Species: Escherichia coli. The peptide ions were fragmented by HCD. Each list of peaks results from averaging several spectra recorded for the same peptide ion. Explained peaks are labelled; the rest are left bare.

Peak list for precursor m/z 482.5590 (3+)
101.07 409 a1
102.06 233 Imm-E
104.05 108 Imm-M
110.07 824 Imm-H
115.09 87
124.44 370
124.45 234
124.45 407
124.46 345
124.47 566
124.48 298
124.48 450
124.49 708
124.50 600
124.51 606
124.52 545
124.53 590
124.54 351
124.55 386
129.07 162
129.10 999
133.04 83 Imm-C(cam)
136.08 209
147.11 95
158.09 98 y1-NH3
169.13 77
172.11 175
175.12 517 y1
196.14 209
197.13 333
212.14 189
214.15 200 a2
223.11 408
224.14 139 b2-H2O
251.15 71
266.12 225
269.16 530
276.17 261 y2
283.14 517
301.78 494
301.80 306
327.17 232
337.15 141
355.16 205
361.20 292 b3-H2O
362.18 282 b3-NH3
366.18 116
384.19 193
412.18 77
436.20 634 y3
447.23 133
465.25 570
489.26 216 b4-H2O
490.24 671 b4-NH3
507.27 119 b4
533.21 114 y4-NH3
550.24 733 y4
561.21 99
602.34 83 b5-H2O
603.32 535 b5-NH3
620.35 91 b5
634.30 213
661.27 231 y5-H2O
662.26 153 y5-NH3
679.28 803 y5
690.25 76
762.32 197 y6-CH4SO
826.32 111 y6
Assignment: QIHQLM[Oxidation]ENC[Carbamidomethyl]TR
Conf.: 99%
Mods: oxidation on M6 and carbamidomethylation on C9
Monoisotopic mass: 1444.6551 Da
Backbone bonds with an ion: 7 of 10
Protein's organism: Escherichia coli